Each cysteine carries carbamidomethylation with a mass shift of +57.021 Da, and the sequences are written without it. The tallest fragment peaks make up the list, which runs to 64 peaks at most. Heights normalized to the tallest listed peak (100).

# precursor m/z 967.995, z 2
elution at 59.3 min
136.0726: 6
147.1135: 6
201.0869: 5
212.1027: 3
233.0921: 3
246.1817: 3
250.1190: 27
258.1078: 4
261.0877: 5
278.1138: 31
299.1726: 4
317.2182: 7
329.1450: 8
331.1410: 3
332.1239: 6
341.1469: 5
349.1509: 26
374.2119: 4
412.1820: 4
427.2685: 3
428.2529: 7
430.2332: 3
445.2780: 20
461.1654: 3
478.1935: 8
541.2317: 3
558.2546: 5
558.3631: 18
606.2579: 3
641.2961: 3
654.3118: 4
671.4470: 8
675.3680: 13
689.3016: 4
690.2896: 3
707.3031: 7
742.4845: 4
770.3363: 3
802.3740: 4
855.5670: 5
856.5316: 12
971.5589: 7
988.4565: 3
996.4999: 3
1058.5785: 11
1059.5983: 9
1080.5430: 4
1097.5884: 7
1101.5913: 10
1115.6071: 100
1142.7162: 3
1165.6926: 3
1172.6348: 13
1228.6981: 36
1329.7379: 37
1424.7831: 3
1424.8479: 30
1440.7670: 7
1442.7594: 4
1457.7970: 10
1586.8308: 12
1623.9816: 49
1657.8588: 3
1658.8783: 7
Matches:
* NYAEQTLGSDNALIQAVK [99%]
Modifications: none; Molecular formula: C83H135N23O30; Monoisotopic mass: 1933.9745 Da; Intensity explained: 68%; From protein: Mob1p (MOB1, Q5AC22); Stretches of unproven order: N1-Y2
Assigned peaks:
136.0726: 6 [?]
147.1135: 6 [y1]
201.0869: 5 [internal AE]
212.1027: 3 [?]
233.0921: 3 [?]
246.1817: 3 [y2]
250.1190: 27 [a2]
258.1078: 4 [internal EQ]
261.0877: 5 [b2-NH3]
278.1138: 31 [b2]
299.1726: 4 [internal NAL]
317.2182: 7 [y3]
329.1450: 8 [internal AEQ]
331.1410: 3 [b3-H2O]
332.1239: 6 [b3-NH3]
341.1469: 5 [?]
349.1509: 26 [b3]
374.2119: 4 [?]
412.1820: 4 [?]
427.2685: 3 [y4-H2O]
428.2529: 7 [y4-NH3]
430.2332: 3 [?]
445.2780: 20 [y4]
461.1654: 3 [b4-NH3]
478.1935: 8 [b4]
541.2317: 3 [?]
558.2546: 5 [?]
558.3631: 18 [y5]
606.2579: 3 [b5]
641.2961: 3 [?]
654.3118: 4 [?]
671.4470: 8 [y6]
675.3680: 13 [?]
689.3016: 4 [?]
690.2896: 3 [?]
707.3031: 7 [b6]
742.4845: 4 [y7]
770.3363: 3 [?]
802.3740: 4 [b7-H2O]
855.5670: 5 [?]
856.5316: 12 [y8]
971.5589: 7 [y9]
988.4565: 3 [?]
996.4999: 3 [?]
1058.5785: 11 [y10]
1059.5983: 9 [?]
1080.5430: 4 [?]
1097.5884: 7 [y11-H2O]
1101.5913: 10 [?]
1115.6071: 100 [y11]
1142.7162: 3 [?]
1165.6926: 3 [?]
1172.6348: 13 [?]
1228.6981: 36 [y12]
1329.7379: 37 [y13]
1424.7831: 3 [?]
1424.8479: 30 [?]
1440.7670: 7 [y14-NH3]
1442.7594: 4 [?]
1457.7970: 10 [y14]
1586.8308: 12 [y15]
1623.9816: 49 [?]
1657.8588: 3 [?]
1658.8783: 7 [?]

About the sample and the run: Sample source (organism): Candida albicans. The study develops mass spectrometry and bioinformatics pipelines to detect low-level amino acid misincorporation across the Candida albicans proteome. It compares a wild-type strain with an engineered strain that misincorporates leucine at high levels at CUG codons. Each lysate was split into 8 gel fractions, and the fractions were reinjected using exclusion lists. Conditions of this sample: strain: T0; genotype: wild type; material: cells; medium: YPD; time: exponential phase (OD 1.0-1.5). Protein cleavage by trypsin. Recorded on Q Exactive.